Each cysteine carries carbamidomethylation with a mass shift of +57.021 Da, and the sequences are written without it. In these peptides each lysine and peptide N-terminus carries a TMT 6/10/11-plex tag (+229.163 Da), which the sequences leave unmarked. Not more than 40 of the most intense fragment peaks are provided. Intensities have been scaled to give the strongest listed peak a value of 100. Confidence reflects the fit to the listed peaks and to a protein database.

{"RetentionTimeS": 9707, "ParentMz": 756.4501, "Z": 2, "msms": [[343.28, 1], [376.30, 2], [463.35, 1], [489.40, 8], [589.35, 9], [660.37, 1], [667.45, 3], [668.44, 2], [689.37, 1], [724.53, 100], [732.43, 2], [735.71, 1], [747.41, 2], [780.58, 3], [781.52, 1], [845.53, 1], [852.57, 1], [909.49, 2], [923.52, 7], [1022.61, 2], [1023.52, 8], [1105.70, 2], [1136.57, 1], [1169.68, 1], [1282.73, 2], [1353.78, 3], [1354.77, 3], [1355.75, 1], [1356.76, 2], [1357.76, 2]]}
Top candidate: LM[+15.9949]LELGFSK (very likely, 90%)
Mods: oxidation on M2 | Calculated mass: 1510.8835 Da | Error: +1.4 ppm | Bond coverage: 5 of 8 | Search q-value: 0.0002 | Source protein: Ribonucleoside-diphosphate reductase subunit M2 (RRM2, P31350) | Position in protein: 331-339 | Protein's organism: Homo sapiens | Precursor neutral mass: 1510.886 Da | Residues the ladder does not order: M2-E4, G6-F7
Fragment matches: b1 at 343.28, y1 at 376.30, y2 at 463.35, y4 at 667.45, y4 isotope at 668.44, b4 at 732.43, p-H2O 2+ at 747.41, y5 at 780.58, y5 isotope at 781.52, b5 at 845.53

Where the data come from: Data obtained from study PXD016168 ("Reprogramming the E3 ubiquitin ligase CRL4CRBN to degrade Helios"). The sample originates from Homo sapiens. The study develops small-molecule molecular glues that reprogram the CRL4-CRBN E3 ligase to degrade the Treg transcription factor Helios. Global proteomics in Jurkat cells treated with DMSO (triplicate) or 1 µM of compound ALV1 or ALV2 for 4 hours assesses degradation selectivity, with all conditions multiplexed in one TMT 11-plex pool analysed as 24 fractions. Sample conditions: run type: fraction series; strain: Jurkat; material: cells; health: T-cell acute lymphoblastic leukemia cell line; time: 4 hours; tmt channels: vehicle (DMSO) x3, ALV1 1 µM, ALV2 1 µM; fraction: 9. The enzyme used for digestion was trypsin. Acquisition: CID on Orbitrap Fusion Lumos. Low-resolution MS/MS; allow 0.5 m/z on fragment masses.